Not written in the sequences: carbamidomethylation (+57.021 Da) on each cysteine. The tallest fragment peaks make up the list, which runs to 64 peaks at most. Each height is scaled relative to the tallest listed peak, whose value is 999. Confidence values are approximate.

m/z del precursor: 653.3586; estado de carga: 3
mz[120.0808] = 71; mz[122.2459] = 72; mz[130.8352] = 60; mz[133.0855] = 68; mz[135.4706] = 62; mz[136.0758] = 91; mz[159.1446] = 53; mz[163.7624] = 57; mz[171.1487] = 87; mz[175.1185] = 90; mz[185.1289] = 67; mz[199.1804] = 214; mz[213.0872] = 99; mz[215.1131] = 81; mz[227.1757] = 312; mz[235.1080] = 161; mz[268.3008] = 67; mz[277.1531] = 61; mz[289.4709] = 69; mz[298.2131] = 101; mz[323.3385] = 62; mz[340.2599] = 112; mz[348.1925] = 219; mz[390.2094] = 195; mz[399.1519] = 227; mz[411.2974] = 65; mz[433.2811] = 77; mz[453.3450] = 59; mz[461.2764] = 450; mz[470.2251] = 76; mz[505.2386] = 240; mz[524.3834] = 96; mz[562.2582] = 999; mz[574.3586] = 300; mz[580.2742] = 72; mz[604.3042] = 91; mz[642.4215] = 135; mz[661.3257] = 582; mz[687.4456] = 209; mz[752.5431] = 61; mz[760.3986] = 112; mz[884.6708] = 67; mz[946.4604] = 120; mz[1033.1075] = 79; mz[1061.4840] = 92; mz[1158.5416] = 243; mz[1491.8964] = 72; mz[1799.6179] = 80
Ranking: none found
Precursor neutral mass: 1957.054 Da

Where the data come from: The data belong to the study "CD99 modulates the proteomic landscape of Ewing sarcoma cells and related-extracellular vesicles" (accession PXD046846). The sample was prepared from Homo sapiens. Conditions of this sample: strain: TC-71; material: extracellular vesicles from cell culture medium; health: Ewing sarcoma; medium: IMDM with 10% vesicle-depleted fetal bovine serum; time: 24 h conditioning; extract: RIPA lysate, tryptic digest. Enzymatic digestion was performed using trypsin. Mass spectrometer: Q Exactive.